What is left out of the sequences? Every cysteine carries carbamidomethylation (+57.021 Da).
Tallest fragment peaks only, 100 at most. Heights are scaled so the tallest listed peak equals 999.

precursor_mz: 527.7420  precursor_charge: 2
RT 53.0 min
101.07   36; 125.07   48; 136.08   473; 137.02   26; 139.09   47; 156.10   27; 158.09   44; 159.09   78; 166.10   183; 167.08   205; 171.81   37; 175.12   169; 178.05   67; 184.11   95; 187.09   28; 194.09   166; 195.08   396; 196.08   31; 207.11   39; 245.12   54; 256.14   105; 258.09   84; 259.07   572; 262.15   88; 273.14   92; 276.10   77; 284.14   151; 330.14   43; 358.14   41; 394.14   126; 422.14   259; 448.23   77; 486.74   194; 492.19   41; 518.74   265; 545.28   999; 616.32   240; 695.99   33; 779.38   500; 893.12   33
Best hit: QM(+15.99)YAPWSR (0.99)
Modified residues: oxidation on M2
Elemental formula: C47H67N13O13S
Mass error: -0.7 ppm
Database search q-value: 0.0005
Interpreted peaks:
101.07 → a1
136.08 → imm(Y)
158.09 → y1-NH3
159.09 → imm(W)
175.12 → y1
245.12 → y2-NH3
256.14 → internal PW-CO
258.09 → b2-H2O
259.07 → b2-NH3
262.15 → y2
273.14 → y4++
276.10 → b2
284.14 → internal PW
422.14 → b3-NH3
448.23 → y3
492.19 → b4-H2O
518.74 → precursor-H2O++
545.28 → y4
616.32 → y5
779.38 → y6

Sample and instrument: The proteins had been digested by trypsin. Fragmentation was carried out by HCD, with Q Exactive as the instrument.